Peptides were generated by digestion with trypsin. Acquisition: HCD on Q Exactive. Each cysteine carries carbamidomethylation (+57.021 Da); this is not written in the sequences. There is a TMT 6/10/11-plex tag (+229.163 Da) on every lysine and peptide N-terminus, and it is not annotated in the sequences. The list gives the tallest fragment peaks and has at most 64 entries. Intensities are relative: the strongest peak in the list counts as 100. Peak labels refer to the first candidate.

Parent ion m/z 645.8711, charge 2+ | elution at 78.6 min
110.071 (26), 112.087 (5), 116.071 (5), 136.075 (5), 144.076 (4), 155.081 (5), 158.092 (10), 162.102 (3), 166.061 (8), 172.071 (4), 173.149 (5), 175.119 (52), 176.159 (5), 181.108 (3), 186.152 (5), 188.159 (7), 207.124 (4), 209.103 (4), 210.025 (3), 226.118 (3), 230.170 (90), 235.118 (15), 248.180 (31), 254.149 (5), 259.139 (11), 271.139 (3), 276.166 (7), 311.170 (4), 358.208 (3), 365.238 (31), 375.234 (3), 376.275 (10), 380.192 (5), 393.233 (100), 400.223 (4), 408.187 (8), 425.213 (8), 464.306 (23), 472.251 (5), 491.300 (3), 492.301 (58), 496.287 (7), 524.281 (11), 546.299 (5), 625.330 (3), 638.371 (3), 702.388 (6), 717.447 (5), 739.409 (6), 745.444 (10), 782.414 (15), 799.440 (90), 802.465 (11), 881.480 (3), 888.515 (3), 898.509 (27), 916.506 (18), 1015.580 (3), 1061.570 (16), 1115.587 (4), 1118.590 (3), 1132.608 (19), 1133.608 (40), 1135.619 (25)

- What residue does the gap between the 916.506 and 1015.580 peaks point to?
  It works out to 99.074, which fits valine (V) (residue mass 99.068).

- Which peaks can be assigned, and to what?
  y1	175.119
y2	276.166
y3	375.234
y5	546.299
y7	702.388
y8	799.440
y8^2	400.223
y9	898.509
b1	393.233
b2	492.301
b5	745.444
b6	802.465
b7	916.506
b8	1015.580
y1-NH3	158.092
y2-NH3	259.139
y3-NH3	358.208
y4-NH3	472.251
y8-NH3	782.414
y9-NH3	881.480
a1	365.238
a2	464.306
a5	717.447
a7	888.515
int(GN-CO)	144.076
int(PG)	155.081
int(GN)	172.071
int(VPG)	254.149
int(VGN)	271.139
int(PGVG)	311.170
int(PGVGN)	425.213
int(PGVGNV)	524.281
Imm-R-NH3	112.087
Imm-Y	136.075
tag ion	230.170

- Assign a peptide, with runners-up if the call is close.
  YVPGVGNVTR (99%)

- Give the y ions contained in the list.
  y1, y2, y3, y5, y7, y8 and y9.

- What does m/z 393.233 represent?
  m/z 393.233 = b1; the first residue (Y), charge 1+.

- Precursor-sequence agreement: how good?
  Theoretical m/z 645.8720; mass error -1.4 ppm.